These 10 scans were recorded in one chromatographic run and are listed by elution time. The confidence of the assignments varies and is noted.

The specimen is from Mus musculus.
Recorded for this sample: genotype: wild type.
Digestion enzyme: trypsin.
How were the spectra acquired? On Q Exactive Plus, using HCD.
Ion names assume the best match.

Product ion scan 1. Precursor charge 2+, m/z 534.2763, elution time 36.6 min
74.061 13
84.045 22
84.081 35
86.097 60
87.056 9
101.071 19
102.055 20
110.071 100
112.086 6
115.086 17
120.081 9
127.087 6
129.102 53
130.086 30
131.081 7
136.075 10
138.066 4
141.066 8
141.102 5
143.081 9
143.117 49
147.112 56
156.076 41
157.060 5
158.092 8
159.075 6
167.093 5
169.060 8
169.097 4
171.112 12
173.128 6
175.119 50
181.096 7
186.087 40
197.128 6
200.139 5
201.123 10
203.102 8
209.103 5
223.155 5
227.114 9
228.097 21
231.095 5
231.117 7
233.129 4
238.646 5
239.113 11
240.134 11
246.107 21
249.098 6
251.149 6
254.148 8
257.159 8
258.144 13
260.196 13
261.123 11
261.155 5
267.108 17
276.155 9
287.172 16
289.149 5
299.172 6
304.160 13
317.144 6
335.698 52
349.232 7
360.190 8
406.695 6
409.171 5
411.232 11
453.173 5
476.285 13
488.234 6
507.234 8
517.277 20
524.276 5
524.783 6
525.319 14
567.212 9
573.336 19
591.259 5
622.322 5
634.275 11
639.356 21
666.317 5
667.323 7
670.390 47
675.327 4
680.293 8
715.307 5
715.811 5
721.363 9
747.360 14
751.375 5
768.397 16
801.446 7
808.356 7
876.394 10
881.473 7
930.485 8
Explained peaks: immonium E-H2O (84.045), immonium K-NH3 (84.081), immonium L/I (86.097), immonium N (87.056), immonium Q (101.071), immonium E (102.055), immonium H (110.071), y1-H2O (129.102), y1-NH3 (130.086), y1 (147.112), a2 (239.113), b2-H2O (249.098), y2 (260.196), b2 (267.108), b4 (453.173), b5 (567.212), b6 (680.293), y7 (801.446), b7 (808.356), y8 (930.485)
What it could be: {"HEAN[+0.9840]NLQLK": "70%", "HEANN[+0.9840]LQLK": "15%", "none of these": "15%"}
The site of the modification is ambiguous.

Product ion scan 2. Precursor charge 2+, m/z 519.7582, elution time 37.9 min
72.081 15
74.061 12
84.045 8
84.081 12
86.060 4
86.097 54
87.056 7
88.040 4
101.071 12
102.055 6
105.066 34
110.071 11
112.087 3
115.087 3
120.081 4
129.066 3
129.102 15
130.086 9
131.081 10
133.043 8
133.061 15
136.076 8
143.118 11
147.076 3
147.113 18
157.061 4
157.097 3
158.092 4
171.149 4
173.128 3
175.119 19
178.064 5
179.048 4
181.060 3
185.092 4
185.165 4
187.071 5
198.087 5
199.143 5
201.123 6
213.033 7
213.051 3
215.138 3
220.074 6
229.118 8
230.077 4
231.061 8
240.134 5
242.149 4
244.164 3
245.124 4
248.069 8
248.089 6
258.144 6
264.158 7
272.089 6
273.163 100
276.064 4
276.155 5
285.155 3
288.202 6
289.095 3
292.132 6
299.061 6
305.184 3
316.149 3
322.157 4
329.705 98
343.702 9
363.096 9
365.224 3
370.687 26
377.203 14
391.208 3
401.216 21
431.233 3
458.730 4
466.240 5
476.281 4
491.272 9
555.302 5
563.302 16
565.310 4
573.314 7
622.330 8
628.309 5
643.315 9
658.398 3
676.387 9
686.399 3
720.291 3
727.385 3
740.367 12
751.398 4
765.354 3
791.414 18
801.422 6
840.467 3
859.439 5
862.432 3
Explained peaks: immonium V (72.081), immonium T (74.061), immonium E-H2O (84.045), immonium K-NH3 (84.081), immonium L/I (86.097), immonium E (102.055), y1-H2O (129.102), y1-NH3 (130.086), immonium C(cam) (133.043), y1 (147.113), a2 (220.074), b2 (248.069), y2-H2O (258.144), y2 (276.155), internal-N[+0.9840]IS (316.149), b3 (363.096), y3 (377.203), y5 (563.302), y6 (676.387), y7 (791.414)
What it could be: {"SC[+57.0215]N[+0.9840]ISVTEK": "90%"}

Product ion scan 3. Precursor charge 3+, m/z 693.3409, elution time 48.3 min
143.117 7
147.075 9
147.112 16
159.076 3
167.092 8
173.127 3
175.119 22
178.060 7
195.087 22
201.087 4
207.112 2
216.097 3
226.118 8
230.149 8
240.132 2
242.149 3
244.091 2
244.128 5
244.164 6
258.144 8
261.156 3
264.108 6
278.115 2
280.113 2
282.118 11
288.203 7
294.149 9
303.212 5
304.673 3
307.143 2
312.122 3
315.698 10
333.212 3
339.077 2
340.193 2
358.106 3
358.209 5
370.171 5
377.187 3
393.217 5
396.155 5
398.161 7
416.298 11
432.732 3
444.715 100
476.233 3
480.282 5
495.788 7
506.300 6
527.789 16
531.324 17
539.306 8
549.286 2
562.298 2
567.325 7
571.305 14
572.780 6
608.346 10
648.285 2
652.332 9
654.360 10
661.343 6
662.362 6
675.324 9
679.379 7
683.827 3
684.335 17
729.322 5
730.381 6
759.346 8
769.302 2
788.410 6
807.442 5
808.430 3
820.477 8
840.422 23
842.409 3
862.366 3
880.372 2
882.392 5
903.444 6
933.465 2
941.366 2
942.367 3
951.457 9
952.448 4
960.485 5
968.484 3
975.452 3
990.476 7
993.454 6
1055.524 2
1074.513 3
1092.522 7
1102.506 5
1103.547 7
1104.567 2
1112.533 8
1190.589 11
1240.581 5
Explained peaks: y1 (147.112), b2 (159.076), y3 (333.212), y9-NH3++ (476.233), b6 (567.325), y6 (654.360), y8 (840.422), y18-NH3++ (903.444), y9-NH3 (951.457), y19++ (960.485), y9 (968.484), y10 (1055.524), b12-H2O (1092.522), y11 (1112.533), y12 (1240.581)
What it could be: {"SAPPTLAQ[+0.9840]AQGSQGESPHSVK": "75%", "SAPPTLAQAQ[+0.9840]GSQGESPHSVK": "15%"}
The site of the modification is ambiguous.

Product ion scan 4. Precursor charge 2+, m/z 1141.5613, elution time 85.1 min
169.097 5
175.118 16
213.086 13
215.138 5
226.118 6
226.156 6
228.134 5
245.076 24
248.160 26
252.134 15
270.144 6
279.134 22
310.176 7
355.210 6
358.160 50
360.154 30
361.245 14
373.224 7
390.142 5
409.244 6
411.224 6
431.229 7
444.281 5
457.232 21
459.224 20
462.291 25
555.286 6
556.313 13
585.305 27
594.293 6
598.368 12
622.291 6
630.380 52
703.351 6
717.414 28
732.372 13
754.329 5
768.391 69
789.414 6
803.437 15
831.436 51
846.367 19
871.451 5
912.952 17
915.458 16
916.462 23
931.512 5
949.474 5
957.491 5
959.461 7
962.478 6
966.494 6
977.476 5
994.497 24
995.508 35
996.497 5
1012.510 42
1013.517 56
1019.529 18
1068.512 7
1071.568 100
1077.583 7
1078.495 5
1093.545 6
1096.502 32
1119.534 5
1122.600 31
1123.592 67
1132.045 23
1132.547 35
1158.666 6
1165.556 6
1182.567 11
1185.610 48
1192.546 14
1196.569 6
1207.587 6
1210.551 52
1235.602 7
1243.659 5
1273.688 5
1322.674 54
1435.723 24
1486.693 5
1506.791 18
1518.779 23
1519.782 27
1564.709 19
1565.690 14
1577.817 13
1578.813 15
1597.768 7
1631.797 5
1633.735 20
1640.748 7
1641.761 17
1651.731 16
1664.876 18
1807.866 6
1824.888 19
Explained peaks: internal-PA (169.097), internal-TL (215.138), internal-PQ (226.118), b2 (245.076), y2 (248.160), internal-PAT-H2O (252.134), internal-PAT (270.144), b3 (358.160), y3 (361.245), internal-C[+57.0215]SAA (390.142), y4-H2O (444.281), b4 (457.232), y4 (462.291), y6 (630.380), y7 (717.414), y15++ (789.414), b8 (846.367), y17++ (912.952), y9-NH3 (957.491), b9 (959.461), y18++ (962.478), a10 (1068.512), y10 (1071.568), b10-H2O (1078.495), b10 (1096.502), precursor-H2O++ (1132.045), precursor-NH3++ (1132.547), y11 (1185.610), b11-H2O (1192.546), b11 (1210.551), y12 (1322.674), y14 (1506.791), b14 (1564.709), y15 (1577.817), y15 M+1 (1578.813), b15-H2O (1633.735), b15 (1651.731), y16 (1664.876), y17-NH3 (1807.866), y17 (1824.888)
What it could be: {"EDLVC[+57.0215]SAALHNPQESPATLTK via the M+1 peak": "99%"}

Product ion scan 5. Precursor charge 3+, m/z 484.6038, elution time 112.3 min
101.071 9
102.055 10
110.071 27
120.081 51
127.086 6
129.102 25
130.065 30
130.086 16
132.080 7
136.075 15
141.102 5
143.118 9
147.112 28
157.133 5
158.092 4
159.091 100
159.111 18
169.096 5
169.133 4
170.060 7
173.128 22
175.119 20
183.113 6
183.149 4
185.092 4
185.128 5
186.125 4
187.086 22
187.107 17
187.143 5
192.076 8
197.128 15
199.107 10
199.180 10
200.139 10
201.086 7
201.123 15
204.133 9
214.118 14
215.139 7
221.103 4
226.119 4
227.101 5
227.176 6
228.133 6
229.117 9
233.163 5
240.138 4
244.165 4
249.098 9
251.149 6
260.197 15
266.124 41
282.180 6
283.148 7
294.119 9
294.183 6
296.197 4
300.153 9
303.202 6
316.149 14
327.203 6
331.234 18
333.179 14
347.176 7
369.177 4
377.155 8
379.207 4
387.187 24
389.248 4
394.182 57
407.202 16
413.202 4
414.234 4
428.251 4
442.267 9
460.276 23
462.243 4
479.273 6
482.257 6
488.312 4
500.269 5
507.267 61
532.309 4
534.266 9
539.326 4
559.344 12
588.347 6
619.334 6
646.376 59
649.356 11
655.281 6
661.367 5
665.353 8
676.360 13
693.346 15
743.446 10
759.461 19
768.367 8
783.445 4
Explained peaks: a1 (101.071), immonium E (102.055), immonium H (110.071), y1-H2O (129.102), y1-NH3 (130.086), y1 (147.112), internal-AL-CO (157.133), immonium W (159.091), internal-SV-CO (159.111), internal-SV-H2O (169.096), internal-LS-CO (173.128), internal-LS-H2O (183.113), internal-AL (185.128), internal-SV (187.107), internal-EA (201.086), internal-LS (201.123), internal-VE (229.117), y2 (260.197), b2 (266.124), internal-VEA (300.153), internal-SVE (316.149), y3 (331.234), b5++ (347.176), b3-NH3 (377.155), internal-HQL (379.207), internal-SVEA (387.187), b3 (394.182), y4-H2O (442.267), y4 (460.276), a4 (479.273), b4 (507.267), y5 (559.344), y6 (646.376), a5 (665.353), b5 (693.346), y7 (759.461)
What it could be: {"[+57.0215]-AHQLWLSVEALK": "50%", "AH[+57.0215]QLWLSVEALK": "20%", "none of these": "30%"}
The site of the modification is ambiguous.

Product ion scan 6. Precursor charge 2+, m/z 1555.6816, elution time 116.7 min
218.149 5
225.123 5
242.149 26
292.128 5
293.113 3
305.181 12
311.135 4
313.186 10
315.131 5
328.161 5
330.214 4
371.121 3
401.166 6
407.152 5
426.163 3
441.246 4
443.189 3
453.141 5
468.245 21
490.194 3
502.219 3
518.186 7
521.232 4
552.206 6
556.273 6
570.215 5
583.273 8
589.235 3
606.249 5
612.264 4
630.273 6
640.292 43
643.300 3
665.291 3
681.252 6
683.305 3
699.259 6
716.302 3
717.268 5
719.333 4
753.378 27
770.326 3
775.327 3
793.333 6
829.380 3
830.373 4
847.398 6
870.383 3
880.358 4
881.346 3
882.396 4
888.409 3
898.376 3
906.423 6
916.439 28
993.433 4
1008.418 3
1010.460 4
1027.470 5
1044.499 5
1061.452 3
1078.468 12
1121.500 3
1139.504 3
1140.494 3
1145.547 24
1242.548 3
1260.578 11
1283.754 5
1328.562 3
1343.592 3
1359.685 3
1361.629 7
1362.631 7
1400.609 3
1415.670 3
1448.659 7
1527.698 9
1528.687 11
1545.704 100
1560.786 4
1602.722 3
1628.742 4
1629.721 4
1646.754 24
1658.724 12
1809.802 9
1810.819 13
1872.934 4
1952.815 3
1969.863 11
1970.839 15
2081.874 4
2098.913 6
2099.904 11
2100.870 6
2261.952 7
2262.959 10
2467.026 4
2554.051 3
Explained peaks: y2 (218.149), b2-NH3 (225.123), b2 (242.149), internal-QY (292.128), internal-YE (293.113), y3 (305.181), b3 (313.186), internal-AQD (315.131), internal-QAQ (328.161), internal-PSTD (401.166), b4 (441.246), internal-QAQD (443.189), internal-YEC[+57.0215] (453.141), y4 (468.245), b5 (556.273), y5 (583.273), internal-PSTDTQ (630.273), y6 (640.292), b6 (643.300), b7-NH3 (683.305), y7 (753.378), b8-H2O (829.380), b8-NH3 (830.373), b8 (847.398), y8 (916.439), b9-NH3 (993.433), b9 (1010.460), y9-NH3 (1027.470), y9 (1044.499), b10-H2O (1121.500), b10 (1139.504), y10 (1145.547), y11-H2O (1242.548), y11 (1260.578), y12 (1361.629), y12 M+1 (1362.631), y13 (1448.659), y14-H2O (1527.698), y14-NH3 (1528.687), y14 (1545.704), y15-H2O (1628.742), y15-NH3 (1629.721), y15 (1646.754), y16 (1809.802), y16 M+1 (1810.819), y17-NH3 (1952.815), y17 (1969.863), y18-NH3 (2081.874), y18 (2098.913), y18 M+1 (2099.904), y19 (2261.952), y19 M+1 (2262.959)
What it could be: {"LQAQDSGFYEC[+57.0215]YTPSTDTQYLGN[+0.9840]YSAK via the M+2 peak": "90%"}

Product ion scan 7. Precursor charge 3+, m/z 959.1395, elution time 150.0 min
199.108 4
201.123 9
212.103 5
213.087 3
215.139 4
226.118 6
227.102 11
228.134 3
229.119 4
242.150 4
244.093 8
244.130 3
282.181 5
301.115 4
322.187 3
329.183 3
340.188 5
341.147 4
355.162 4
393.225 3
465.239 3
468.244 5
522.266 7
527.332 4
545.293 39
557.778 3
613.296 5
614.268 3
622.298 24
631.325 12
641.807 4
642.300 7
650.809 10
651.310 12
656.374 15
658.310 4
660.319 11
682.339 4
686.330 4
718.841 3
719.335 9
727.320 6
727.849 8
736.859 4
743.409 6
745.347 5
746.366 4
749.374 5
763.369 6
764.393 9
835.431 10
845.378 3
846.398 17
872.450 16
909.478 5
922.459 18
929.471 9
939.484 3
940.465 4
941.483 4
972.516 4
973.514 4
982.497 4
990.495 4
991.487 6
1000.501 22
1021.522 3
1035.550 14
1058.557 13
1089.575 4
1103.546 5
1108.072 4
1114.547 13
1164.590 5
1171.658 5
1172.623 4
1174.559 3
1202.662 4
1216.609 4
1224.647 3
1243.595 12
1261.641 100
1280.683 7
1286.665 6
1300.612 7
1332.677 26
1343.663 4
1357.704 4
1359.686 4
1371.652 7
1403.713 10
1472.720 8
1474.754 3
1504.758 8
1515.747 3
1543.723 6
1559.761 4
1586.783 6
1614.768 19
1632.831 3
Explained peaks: internal-PE-CO (199.108), internal-LS (201.123), internal-ATA-H2O (226.118), internal-PE (227.102), internal-NE (244.093), internal-ATA (244.130), internal-NEG (301.115), y2 (322.187), internal-PEL (340.188), y3 (393.225), b8++ (465.239), y4 (522.266), b4 (527.332), b10++ (557.778), b11-H2O++ (613.296), b11++ (622.298), y11++ (631.325), b12-H2O++ (641.807), b12-NH3++ (642.300), b12++ (650.809), y5 (651.310), b5 (656.374), b13++ (686.330), b14-H2O++ (727.849), b14++ (736.859), b6 (743.409), b15-H2O++ (763.369), y6 (764.393), y7 (835.431), b7 (872.450), y8 (922.459), b8 (929.471), a9 (972.516), b9-H2O (982.497), b9 (1000.501), y9 (1035.550), b10 (1114.547), y10 (1164.590), b11 (1243.595), y11 (1261.641), b12 (1300.612), y12 (1332.677), a13 (1343.663), b13 (1371.652), y13 (1403.713), y14 (1504.758), a15 (1515.747), b15 (1543.723), a16 (1586.783), b16 (1614.768), y16 (1632.831)
What it could be: {"[+57.0215]-RLSLESEGANEGATAAPELSALEEAFR": "50%", "none of these": "50%"}

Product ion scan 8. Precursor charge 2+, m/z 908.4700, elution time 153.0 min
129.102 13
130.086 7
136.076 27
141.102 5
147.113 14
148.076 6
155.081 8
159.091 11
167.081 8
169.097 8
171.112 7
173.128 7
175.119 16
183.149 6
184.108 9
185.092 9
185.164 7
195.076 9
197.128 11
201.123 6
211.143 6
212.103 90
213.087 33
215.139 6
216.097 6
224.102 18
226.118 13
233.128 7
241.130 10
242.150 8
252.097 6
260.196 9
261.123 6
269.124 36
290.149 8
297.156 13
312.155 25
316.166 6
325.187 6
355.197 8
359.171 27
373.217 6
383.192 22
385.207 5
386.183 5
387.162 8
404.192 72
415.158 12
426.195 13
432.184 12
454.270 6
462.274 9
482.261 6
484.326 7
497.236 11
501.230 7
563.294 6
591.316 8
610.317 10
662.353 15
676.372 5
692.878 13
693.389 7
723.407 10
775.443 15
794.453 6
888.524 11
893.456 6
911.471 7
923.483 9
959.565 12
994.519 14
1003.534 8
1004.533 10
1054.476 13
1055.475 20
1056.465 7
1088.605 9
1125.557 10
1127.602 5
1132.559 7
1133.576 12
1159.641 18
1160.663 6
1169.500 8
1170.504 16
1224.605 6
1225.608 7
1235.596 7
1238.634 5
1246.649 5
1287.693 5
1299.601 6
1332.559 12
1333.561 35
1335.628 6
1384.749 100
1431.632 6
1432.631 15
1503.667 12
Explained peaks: y1-H2O (129.102), y1-NH3 (130.086), immonium Y (136.076), y1 (147.113), a2 (184.108), b2 (212.103), a3 (241.130), y2 (260.196), b3 (269.124), internal-PQA (297.156), internal-AML (316.166), internal-AEAL (385.207), a4 (404.192), internal-PQAE (426.195), b4 (432.184), y4 (462.274), internal-PQAEA (497.236), y5 (591.316), internal-PQAEAL (610.317), y6 (662.353), y13++ (692.878), y7 (775.443), y8 (888.524), y9 (959.565), y10 (1088.605), y11 (1159.641), b12 (1225.608), y12 (1287.693), y13 (1384.749)
What it could be: {"[+57.0215]-GPGYPQAEALLAEAMLK": "65%", "none of these": "35%"}

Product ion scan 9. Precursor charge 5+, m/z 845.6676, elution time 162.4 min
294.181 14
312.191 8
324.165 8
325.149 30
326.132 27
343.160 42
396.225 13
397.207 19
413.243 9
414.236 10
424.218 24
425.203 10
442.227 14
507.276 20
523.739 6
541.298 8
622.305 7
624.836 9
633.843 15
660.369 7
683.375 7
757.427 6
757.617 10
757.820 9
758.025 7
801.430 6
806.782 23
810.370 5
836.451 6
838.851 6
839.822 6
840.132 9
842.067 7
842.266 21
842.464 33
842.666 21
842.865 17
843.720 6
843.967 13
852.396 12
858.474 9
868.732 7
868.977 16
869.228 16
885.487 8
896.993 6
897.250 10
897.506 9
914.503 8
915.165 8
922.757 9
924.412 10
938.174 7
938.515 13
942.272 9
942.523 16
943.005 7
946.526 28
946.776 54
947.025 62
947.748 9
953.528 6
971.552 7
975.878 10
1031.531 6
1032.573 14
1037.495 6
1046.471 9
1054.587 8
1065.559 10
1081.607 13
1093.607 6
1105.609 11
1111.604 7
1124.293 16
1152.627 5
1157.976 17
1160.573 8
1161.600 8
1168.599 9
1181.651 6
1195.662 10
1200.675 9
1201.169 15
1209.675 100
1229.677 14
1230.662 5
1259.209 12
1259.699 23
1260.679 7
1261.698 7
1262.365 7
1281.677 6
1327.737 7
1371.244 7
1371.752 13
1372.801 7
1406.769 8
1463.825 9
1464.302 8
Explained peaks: internal-PTL-H2O (294.181), internal-PTL (312.191), internal-SHV (324.165), b3-H2O (325.149), b3-NH3 (326.132), b3 (343.160), a4 (414.236), b4-H2O (424.218), b4-NH3 (425.203), b4 (442.227), y5 (507.276), y9++ (523.739), internal-PTLTGA (541.298), y6 (622.305), y18+++ (660.369), y22+++ (806.782), b8-H2O (836.451), y23+++ (839.822), precursor-H2O^5 (842.067), precursor-NH3^5 (842.266), precursor-NH3^5 M+1 (842.464), precursor-NH3^5 M+2 (842.666), precursor-NH3^5 M+3 (842.865), y8 (852.396), y24+++ (885.487), y25+++ (914.503), y26+++ (938.174), y26+++ M+1 (938.515), y27+++ (975.878), y29+++ (1032.573), y9 (1046.471), y30+++ (1081.607), y32+++ (1124.293), y21-NH3++ (1152.627), y33+++ (1157.976), b12-H2O (1168.599), y34+++ (1195.662), y22-H2O++ (1200.675), y22-NH3++ (1201.169), y22++ (1209.675), b24++ (1229.677), y23++ (1259.209), y36+++ (1261.698), b13-H2O (1281.677), y24++ (1327.737), y25++ (1371.244), y25++ M+1 (1371.752), y26++ (1406.769)
What it could be: {"QVDVPTLTGAFGILASHVPTLQVLRPGLVVVH[+57.0215]TEDGTTTK": "40%", "none of these": "60%"}

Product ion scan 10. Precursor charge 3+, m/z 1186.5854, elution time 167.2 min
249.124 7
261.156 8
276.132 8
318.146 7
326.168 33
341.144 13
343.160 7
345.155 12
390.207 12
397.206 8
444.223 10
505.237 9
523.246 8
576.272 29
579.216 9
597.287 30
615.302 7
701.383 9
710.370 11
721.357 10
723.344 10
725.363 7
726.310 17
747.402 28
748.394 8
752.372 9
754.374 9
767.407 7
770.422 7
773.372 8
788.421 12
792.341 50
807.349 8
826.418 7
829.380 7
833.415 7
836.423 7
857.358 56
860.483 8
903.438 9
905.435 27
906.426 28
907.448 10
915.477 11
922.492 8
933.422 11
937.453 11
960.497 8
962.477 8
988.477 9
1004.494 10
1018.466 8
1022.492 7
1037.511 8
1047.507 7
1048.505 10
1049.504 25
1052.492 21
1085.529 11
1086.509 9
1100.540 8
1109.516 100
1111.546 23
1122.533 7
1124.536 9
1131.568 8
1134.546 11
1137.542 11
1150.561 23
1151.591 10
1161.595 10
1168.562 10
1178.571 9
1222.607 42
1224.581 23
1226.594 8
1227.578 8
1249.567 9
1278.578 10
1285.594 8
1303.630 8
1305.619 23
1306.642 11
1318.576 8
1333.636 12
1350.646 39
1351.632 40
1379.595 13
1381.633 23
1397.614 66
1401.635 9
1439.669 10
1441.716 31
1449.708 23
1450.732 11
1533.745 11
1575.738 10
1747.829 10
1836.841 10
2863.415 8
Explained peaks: internal-IPD (326.168), internal-PNE (341.144), y3 (390.207), internal-PDLA (397.206), y4 (505.237), y5 (576.272), internal-PDLAAE (597.287), y13++ (725.363), b6 (726.310), y7 (792.341), b7 (857.358), y8 (905.435), y9 (1052.492), y10 (1109.516), y11 (1222.607), y12-NH3 (1333.636), y12 (1350.646), b12-H2O (1379.595), b12 (1397.614), y13 (1449.708)
What it could be: {"HLSC[+57.0215]DLMPNESIPDLAAELVQLGFISEADQSR via the M+2 peak": "90%"}